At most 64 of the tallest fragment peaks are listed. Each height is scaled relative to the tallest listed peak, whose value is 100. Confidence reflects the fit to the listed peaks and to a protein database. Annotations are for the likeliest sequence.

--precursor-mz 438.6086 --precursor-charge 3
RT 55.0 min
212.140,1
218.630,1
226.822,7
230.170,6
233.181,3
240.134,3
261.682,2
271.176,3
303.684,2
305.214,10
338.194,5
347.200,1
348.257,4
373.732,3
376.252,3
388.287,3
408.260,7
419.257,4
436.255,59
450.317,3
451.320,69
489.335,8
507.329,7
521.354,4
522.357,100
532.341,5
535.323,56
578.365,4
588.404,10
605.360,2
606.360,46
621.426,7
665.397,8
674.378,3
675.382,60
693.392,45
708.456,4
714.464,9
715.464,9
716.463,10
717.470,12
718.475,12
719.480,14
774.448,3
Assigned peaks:
mz,ion
451.320,y1
522.357,y2
261.682,y2^2
621.426,y3
708.456,y4
436.255,b1
535.323,b2
606.360,b3
693.392,b4
675.382,b4-H2O
774.448,b5-H2O
408.260,a1
507.329,a2
578.365,a3
665.397,a4
305.214,intact tag
Possible identities:
- [TMTpro]-MVASVAK[TMTpro] (secure, 99%)
Matched intensity: 76%

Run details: Cleavage enzyme: trypsin. Recorded on Orbitrap Fusion Lumos.